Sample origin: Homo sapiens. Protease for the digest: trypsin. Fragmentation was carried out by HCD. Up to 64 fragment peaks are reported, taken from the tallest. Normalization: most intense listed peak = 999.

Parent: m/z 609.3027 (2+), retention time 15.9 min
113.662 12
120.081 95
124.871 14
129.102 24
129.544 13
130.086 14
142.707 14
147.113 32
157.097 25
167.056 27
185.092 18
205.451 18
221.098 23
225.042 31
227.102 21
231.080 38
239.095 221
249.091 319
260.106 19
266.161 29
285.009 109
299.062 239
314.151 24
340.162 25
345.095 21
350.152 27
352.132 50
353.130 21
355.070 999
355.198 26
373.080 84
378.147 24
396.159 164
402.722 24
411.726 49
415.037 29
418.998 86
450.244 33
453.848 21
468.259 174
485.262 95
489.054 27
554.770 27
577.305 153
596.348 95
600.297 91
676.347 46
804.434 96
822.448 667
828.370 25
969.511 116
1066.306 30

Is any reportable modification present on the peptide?
Yes, namely oxidation on M1.

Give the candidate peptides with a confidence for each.
- M[+15.9949]TFPEKPSHK (confidence 0.99)

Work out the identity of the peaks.
120.081	imm. F
129.102	y1-H2O
130.086	y1-NH3
147.113	y1
185.092	b2-CH4SO
221.098	a2
227.102	int PE
231.080	b2-H2O
249.091	b2
266.161	y2-H2O
355.198	int PEK
378.147	b3-H2O
396.159	b3
402.722	y7-H2O 2+
411.726	y7 2+
450.244	y4-H2O
468.259	y4
485.262	y8 2+
577.305	p-CH4SO 2+
596.348	y5
600.297	p-H2O 2+
804.434	y7-H2O
822.448	y7
969.511	y8

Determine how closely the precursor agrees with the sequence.
Theoretical m/z = 609.3028, thus error = -0.2 ppm.

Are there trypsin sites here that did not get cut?
Count: 0.

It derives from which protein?
U2 small nuclear ribonucleoprotein auxiliary factor 35 kDa subunit-related protein 1 (ZRSR2P1, Q15695), residues 13 to 22; the same sequence is also encoded elsewhere (other genes: 1).